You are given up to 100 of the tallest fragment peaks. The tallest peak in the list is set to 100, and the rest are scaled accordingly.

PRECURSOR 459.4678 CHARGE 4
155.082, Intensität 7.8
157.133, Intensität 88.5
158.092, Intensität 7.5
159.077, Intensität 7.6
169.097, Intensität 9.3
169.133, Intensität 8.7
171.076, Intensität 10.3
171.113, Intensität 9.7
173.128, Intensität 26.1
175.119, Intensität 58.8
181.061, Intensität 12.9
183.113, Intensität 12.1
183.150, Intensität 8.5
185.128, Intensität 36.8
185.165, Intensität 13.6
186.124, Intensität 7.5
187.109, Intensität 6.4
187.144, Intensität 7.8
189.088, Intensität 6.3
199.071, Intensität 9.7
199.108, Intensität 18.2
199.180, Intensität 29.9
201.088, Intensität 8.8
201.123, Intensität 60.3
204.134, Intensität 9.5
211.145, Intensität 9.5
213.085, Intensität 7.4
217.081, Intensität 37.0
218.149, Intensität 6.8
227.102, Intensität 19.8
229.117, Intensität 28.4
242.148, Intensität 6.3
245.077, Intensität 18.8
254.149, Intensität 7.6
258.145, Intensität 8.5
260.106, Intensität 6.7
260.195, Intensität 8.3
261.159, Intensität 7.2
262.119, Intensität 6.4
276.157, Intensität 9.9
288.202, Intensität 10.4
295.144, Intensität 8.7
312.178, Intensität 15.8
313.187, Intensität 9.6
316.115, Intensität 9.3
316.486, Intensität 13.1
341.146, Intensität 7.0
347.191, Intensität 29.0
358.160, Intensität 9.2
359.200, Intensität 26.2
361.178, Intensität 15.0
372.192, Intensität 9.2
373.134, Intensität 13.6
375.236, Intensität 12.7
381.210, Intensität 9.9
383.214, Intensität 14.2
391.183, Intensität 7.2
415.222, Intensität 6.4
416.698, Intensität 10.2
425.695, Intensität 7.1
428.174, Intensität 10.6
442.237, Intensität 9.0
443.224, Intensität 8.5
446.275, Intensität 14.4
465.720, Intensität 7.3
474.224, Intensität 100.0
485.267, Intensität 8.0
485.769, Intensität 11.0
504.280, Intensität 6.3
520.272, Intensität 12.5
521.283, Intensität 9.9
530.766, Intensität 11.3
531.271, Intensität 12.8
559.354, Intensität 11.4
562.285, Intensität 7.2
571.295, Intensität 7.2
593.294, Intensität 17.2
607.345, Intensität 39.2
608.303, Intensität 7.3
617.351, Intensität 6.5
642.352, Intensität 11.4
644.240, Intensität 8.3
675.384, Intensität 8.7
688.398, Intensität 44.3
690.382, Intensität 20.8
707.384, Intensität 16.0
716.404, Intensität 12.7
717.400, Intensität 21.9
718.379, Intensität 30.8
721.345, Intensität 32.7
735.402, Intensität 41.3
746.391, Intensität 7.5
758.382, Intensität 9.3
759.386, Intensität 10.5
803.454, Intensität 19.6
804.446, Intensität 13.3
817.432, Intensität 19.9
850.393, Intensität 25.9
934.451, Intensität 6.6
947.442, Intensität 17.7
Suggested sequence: DEAGMASLLPENSHAHR (confidence 99%)
Modified residues: none; Chemical formula: C75H119N25O27S; Calculated monoisotopic mass: 1833.8428 Da; Bonds covered: 11 of 16; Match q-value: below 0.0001; Taxon: Cupriavidus metallidurans; Neutral mass: 1833.842 Da
Ion assignments: 158.092 -> y(1)-NH3, 175.119 -> y(1), 217.081 -> a(2), 245.077 -> b(2), 260.106 -> internal-AGM, 312.178 -> y(2), 316.115 -> b(3), 316.486 -> y(8)+++, 341.146 -> internal-PEN, 361.178 -> y(6)++, 373.134 -> b(4), 383.214 -> y(3), 416.698 -> y(7)-H2O++, 425.695 -> y(7)++, 428.174 -> internal-PENS, 474.224 -> y(8)++, 520.272 -> y(4), 530.766 -> y(9)++, 531.271 -> y(9)++ iso1, 721.345 -> y(6), 850.393 -> y(7), 947.442 -> y(8)

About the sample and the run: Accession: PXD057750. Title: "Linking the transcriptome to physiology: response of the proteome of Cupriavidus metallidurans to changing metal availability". Organism of origin: Cupriavidus metallidurans CH34. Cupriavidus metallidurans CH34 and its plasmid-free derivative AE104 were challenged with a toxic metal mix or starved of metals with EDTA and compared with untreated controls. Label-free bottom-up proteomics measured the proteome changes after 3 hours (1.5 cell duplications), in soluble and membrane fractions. The sample: medium: Tris-buffered mineral salt medium with sodium gluconate. Digest: trypsin. Fragmentation was carried out by HCD, with Orbitrap Exploris 480 as the instrument.